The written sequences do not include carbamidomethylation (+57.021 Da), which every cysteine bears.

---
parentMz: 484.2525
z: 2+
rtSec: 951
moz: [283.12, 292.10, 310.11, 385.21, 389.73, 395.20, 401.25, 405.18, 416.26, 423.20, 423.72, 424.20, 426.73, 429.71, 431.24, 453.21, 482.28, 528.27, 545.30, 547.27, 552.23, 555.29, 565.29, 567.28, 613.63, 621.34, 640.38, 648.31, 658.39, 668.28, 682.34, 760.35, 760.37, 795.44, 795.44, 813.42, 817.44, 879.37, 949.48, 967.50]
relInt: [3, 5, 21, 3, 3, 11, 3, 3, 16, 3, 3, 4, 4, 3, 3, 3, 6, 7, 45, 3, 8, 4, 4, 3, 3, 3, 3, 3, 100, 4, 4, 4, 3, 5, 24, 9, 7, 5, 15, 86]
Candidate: DGHLELQR, 0.99
Calculated mass: 966.4883 Da; Precursor error: +2.2 ppm; Explained intensity: 55%; Bond coverage: 5 of 7; Protein: Lipoprotein-releasing system ATP-binding protein LolD 2 (lolD2, Q9A6Z7); Position in protein: 220-227
Fragment ions: 658.39 -> y5; 545.30 -> y4; 795.44 -> y6; 310.11 -> b3; 416.26 -> y3; 395.20 -> a4; 552.23 -> b5; 528.27 -> y4-17; 292.10 -> b3-18; 426.73 -> y7^2; 640.38 -> y5-18; 423.20 -> b4

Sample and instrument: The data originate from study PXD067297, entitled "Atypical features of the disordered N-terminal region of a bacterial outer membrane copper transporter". The sample material stems from Caulobacter vibrioides NA1000. Recorded for this sample: strain: NA1000; medium: PYE. The protease here was trypsin. Spectra were acquired on timsTOF Pro.